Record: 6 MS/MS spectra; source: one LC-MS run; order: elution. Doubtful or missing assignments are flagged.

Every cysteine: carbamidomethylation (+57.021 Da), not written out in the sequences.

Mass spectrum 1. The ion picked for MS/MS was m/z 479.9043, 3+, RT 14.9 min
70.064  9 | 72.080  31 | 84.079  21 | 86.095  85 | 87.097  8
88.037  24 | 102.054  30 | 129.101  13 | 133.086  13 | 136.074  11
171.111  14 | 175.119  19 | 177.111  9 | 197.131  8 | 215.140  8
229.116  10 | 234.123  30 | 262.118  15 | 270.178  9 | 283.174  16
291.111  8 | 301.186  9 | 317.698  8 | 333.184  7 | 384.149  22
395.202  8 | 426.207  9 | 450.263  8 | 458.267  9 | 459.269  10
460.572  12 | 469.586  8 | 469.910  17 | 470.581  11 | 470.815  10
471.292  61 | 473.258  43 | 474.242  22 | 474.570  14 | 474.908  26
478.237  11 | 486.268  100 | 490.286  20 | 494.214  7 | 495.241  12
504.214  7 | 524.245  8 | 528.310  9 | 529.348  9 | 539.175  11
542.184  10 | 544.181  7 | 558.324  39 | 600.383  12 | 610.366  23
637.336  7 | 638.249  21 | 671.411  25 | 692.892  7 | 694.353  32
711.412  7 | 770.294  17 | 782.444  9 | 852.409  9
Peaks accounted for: {"y3": 301.186, "y5": 471.292, "y6": 558.324, "y7": 671.411, "y9^2": 450.263, "b4": 539.175, "b5": 638.249, "b6^2": 384.149, "y1-H2O": 129.101, "y3-H2O": 283.174, "y8-H2O": 782.444, "immonium P": 70.064, "immonium V": 72.080, "immonium L/I": 86.095, "immonium E": 102.054, "immonium L/I isotope": 87.097}
Interpretation: IRSEVEISGIGPK plus an iron(III) ion in place of three protons (+52.911 Da), site not determined
Reliability: 90%

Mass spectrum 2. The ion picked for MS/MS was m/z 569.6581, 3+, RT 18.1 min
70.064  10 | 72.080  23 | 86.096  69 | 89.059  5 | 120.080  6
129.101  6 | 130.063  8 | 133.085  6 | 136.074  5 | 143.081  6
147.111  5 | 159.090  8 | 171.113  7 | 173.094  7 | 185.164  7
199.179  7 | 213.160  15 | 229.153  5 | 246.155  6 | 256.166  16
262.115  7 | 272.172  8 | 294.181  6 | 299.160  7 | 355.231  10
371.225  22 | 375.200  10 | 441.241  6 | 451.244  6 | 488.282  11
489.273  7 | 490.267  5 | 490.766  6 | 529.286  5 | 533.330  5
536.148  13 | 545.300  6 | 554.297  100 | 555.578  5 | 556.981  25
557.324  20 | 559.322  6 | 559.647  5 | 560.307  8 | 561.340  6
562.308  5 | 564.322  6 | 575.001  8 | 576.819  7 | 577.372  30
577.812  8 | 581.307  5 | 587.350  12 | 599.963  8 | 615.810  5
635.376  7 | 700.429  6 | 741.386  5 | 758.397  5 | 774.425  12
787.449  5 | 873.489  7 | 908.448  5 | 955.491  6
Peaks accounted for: {"y2": 246.155, "y3": 375.200, "y4": 488.282, "y5": 587.350, "y5^2": 294.181, "y6": 700.429, "b5": 564.322, "b8": 908.448, "b14-NH3^2": 758.397, "a2": 199.179, "immonium V": 72.080, "immonium L/I": 86.096}
Interpretation: LLAEHETNVLVLEAR
Reliability: 65%

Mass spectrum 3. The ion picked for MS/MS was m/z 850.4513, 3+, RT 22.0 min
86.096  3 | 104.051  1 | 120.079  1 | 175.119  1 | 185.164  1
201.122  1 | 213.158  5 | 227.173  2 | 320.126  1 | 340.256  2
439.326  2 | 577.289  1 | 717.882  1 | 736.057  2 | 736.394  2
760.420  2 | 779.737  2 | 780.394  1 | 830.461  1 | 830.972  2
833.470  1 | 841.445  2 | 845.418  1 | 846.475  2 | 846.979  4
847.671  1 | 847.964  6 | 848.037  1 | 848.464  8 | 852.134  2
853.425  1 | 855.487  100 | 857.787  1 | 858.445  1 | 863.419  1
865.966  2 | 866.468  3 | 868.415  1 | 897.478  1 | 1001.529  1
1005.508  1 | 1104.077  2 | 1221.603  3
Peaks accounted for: {"y1": 175.119, "y9": 1001.529, "y18^2": 1005.508, "y20^3": 736.057, "y21^3": 779.737, "b2": 213.158, "b7-H2O": 760.420, "a2": 185.164, "immonium L/I": 86.096, "immonium M": 104.051, "y20^3 isotope": 736.394}
Interpretation: VLMPVHTDADIDKIQLEIQAGSR
Reliability: 60%

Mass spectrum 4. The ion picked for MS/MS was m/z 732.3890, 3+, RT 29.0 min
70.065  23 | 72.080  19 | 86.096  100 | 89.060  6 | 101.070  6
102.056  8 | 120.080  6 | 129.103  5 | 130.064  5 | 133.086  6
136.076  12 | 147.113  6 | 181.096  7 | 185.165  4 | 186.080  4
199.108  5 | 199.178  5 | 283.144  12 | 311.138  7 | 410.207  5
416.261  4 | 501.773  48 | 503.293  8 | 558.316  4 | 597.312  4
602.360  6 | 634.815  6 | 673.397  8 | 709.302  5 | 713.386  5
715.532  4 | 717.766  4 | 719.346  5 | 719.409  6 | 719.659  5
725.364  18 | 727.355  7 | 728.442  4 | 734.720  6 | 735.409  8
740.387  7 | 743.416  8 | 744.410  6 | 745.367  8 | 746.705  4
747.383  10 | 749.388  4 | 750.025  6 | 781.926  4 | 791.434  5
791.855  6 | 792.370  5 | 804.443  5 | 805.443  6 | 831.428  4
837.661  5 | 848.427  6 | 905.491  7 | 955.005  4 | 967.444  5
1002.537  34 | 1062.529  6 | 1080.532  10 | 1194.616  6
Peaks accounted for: {"y3": 416.261, "y4": 503.293, "y5": 602.360, "y6": 673.397, "y7": 804.443, "y8": 905.491, "y9": 1002.537, "y9^2": 501.773, "y10^2": 558.316, "b2": 311.138, "b3": 410.207, "b9": 967.444, "b10": 1080.532, "b10-H2O": 1062.529, "a2": 283.144, "int(PT-H2O)": 181.096, "int(PT)": 199.108, "immonium P": 70.065, "immonium V": 72.080, "immonium L/I": 86.096, "immonium Q": 101.070, "immonium F": 120.080, "immonium Y": 136.076}
Interpretation: YFVLN(deam)NAGSLIPTMAVSQLR
Reliability: 50%
Other candidates: YFVLNN(deam)AGSLIPTMAVSQLR [45%]
The peaks do not settle the modification site.

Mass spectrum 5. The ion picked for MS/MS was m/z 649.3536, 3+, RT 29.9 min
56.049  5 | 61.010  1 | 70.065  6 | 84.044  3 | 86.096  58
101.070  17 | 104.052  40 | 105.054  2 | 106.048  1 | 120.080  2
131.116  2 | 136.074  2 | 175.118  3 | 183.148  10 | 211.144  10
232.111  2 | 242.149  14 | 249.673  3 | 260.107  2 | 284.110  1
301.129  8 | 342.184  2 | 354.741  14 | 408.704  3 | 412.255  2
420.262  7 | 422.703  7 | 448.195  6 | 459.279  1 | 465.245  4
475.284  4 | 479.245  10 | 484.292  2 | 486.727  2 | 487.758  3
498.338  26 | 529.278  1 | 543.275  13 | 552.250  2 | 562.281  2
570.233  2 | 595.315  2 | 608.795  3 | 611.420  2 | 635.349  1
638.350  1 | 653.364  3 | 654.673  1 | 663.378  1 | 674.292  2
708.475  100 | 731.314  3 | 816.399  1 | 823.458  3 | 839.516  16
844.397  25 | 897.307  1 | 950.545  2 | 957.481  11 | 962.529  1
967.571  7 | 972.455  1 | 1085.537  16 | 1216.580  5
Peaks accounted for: -
Interpretation: no peptide assigned

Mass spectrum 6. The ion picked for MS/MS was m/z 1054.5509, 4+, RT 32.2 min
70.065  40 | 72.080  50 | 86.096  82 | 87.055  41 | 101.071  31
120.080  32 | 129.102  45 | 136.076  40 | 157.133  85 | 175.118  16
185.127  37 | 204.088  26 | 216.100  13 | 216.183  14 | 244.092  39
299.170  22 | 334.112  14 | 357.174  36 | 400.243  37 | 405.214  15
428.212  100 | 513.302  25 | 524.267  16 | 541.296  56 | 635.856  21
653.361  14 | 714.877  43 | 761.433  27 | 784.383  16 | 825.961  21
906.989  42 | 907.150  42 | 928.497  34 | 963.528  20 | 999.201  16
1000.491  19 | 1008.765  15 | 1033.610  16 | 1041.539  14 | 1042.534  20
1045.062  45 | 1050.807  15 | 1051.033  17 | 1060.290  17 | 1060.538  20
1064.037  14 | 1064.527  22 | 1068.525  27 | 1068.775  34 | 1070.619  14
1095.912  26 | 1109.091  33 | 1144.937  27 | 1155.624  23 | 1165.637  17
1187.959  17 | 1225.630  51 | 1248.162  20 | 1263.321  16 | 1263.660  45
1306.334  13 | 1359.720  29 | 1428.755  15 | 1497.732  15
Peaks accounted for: {"y1": 175.118, "y7": 928.497, "y8": 1042.534, "y9": 1155.624, "y13^2": 761.433, "y15^2": 906.989, "y16^2": 963.528, "y17^2": 1045.062, "y18^2": 1109.091, "y19^2": 1165.637, "y22^2": 1359.720, "y29^3": 1225.630, "y30^3": 1263.321, "y31^3": 1306.334, "b2": 185.127, "b3": 299.170, "b4": 428.212, "b5": 541.296, "b7": 784.383, "b12": 1497.732, "b17^2": 1064.037, "b5-NH3": 524.267, "a2": 157.133, "a5": 513.302, "int(NE)": 244.092, "int(LNE)": 357.174, "int(QYL)": 405.214, "immonium P": 70.065, "immonium V": 72.080, "immonium L/I": 86.096, "immonium N": 87.055, "immonium Q": 101.071, "immonium F": 120.080, "immonium Y": 136.076, "y30^3 isotope": 1263.660}
Interpretation: ALNEIN(deam)QFYQKFPQYLQYLYQGPIVLNPWDQVKR
Reliability: 60%
Other candidates: ALNEINQ(deam)FYQKFPQYLQYLYQGPIVLNPWDQVKR [25%]
The peaks do not settle the modification site.

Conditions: Digestion was done with trypsin. Fragmentation was done with CID.